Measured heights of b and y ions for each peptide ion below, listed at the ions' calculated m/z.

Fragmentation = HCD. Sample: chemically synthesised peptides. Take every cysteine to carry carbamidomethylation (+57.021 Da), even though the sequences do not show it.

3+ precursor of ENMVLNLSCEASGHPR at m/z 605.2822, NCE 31
175.12	98 y1
205.12	18 y3 2+
233.63	14 y4 2+
244.09	567 b2
272.17	715 y2
277.15	34 y5 2+
312.66	27 y6 2+
375.13	280 b3
377.19	9 y7 2+
409.23	117 y3
457.20	206 y8 2+
466.25	237 y4
474.20	69 b4
500.72	352 y9 2+
553.28	490 y5
557.26	360 y10 2+
587.29	37 b5
614.28	562 y11 2+
624.32	560 y6
670.82	763 y12 2+
701.33	40 b6
720.36	323 y13 2+
753.36	450 y7
785.88	99 y14 2+
842.90	19 y15 2+
913.39	589 y8
1000.43	999 y9
1113.51	253 y10
1227.55	156 y11
1340.64	45 y12

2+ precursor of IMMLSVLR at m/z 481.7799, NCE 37
175.12	193 y1
245.13	288 b2
288.20	32 y2
376.17	32 b3
387.27	40 y3
474.30	341 y4
587.39	417 y5
718.43	999 y6
849.47	376 y7

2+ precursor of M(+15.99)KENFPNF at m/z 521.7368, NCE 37
166.09	688 y1
260.12	9 b4 2+
276.14	358 b2
280.13	380 y2
333.65	22 b5 2+
377.18	572 y3
382.18	45 b6 2+
405.18	270 b3
439.20	70 b7 2+
519.22	440 b4
524.25	52 y4
638.29	244 y5
666.29	999 b5
877.39	54 b7
895.43	19 y7

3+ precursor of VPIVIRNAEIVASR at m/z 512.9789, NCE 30
175.12	28 y1
197.13	89 b2
216.63	13 y4 2+
262.15	14 y2
273.17	6 y5 2+
310.21	50 b3
333.19	67 y3
339.74	2 b6 2+
396.76	3 b7 2+
409.28	8 b4
432.26	103 y4
496.80	15 b9 2+
508.29	38 y9 2+
545.34	72 y5
553.34	12 b10 2+
564.83	233 y10 2+
614.36	999 y11 2+
670.90	748 y12 2+
674.38	22 y6
719.43	446 y13 2+
745.42	7 y7
859.46	13 y8
992.59	11 b9
1105.67	4 b10

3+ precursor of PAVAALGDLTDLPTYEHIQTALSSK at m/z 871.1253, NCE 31
147.11	121 y1
169.10	999 b2
234.14	114 y2
268.17	954 b3
321.18	297 y3
339.20	662 b4
410.24	906 b5
424.25	138 y8 2+
434.26	125 y4
492.78	111 y9 2+
505.30	104 y5
523.32	331 b6
580.35	57 b7
606.35	140 y6
638.83	39 y11 2+
695.37	193 b8
734.40	204 y7
737.88	651 y13 2+
794.42	406 y14 2+
808.46	52 b9
847.49	160 y8
851.94	133 y15 2+
902.46	247 y16 2+
959.00	154 y17 2+
984.55	183 y9
1016.52	111 y18 2+
1024.53	190 b11
1045.03	600 y19 2+
1101.57	276 y20 2+
1113.59	141 y10
1137.09	239 y21 2+
1172.61	196 y22 2+
1222.14	85 y23 2+
1276.65	78 y11
1377.70	85 y12
1474.75	849 y13
1587.84	89 y14
1702.86	47 y15
1803.91	42 y16

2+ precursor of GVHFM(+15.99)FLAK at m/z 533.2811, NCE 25
147.11	555 y1
218.15	84 y2
294.16	182 b3
424.71	29 b7 2+
455.24	999 y7 2+
625.34	27 y5
735.33	25 b6
772.41	282 y6
848.41	126 b7
909.47	114 y7
919.45	96 b8

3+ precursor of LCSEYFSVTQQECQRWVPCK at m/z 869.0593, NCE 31
147.11	39 y1
252.14	17 y4 2+
274.12	277 b2
307.14	98 y2
361.15	49 b3
404.20	999 y3
490.20	37 b4
503.26	49 y4
695.82	16 y10 2+
759.85	22 y11 2+
810.37	106 y12 2+
845.45	25 y6
859.91	92 y13 2+
903.42	168 y14 2+
973.50	16 y7
976.96	131 y15 2+
1058.49	78 y16 2+
1123.01	30 y17 2+
1133.53	41 y8
1166.53	155 y18 2+
1246.54	29 y19 2+
1262.58	57 y9
1390.64	53 y10
1518.69	30 y11
1619.74	64 y12

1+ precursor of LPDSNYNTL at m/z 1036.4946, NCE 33
211.14	272 b2
233.15	121 y2
326.17	457 b3
347.19	69 y3
413.20	357 b4
527.25	999 b5
690.31	882 b6
711.33	64 y6
804.35	541 b7
905.40	338 b8
923.41	455 y8